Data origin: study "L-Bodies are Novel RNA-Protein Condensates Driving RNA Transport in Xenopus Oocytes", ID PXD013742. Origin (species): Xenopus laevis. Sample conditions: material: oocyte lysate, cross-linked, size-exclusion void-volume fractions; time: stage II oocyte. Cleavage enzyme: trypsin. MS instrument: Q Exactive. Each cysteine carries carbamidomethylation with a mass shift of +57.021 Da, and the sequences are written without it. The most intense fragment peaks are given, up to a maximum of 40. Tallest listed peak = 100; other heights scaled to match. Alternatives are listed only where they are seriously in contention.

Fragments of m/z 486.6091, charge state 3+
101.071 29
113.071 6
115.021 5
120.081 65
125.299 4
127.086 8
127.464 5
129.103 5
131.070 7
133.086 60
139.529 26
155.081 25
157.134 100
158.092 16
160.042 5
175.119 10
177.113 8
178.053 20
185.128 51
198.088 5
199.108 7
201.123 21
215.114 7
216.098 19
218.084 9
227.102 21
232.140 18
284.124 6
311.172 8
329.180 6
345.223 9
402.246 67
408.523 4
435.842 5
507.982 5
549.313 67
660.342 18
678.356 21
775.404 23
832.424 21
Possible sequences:
* ALLSQLGPEFGLGR	99%
Modified residues: none
Precursor error: +1.1 ppm
Backbone bonds with an ion: 9 of 13
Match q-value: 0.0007
Observed mass: 1456.805 Da
Peak identities:
101.071 29 Imm-Q
113.071 6 unassigned
115.021 5 unassigned
120.081 65 Imm-F
125.299 4 unassigned
127.086 8 internal GP-CO
127.464 5 unassigned
129.103 5 unassigned
131.070 7 unassigned
133.086 60 unassigned
139.529 26 unassigned
155.081 25 internal GP
157.134 100 a2
158.092 16 y1-NH3
160.042 5 unassigned
175.119 10 y1
177.113 8 unassigned
178.053 20 unassigned
185.128 51 b2
198.088 5 internal SQ-H2O
199.108 7 internal PE-CO
201.123 21 internal LS
215.114 7 y2-NH3
216.098 19 internal SQ
218.084 9 unassigned
227.102 21 internal PE
232.140 18 y2
284.124 6 internal GPE
311.172 8 internal LSQ-H2O
329.180 6 internal LSQ
345.223 9 y3
402.246 67 y4
408.523 4 unassigned
435.842 5 unassigned
507.982 5 unassigned
549.313 67 y5
660.342 18 y6-H2O
678.356 21 y6
775.404 23 y7
832.424 21 y8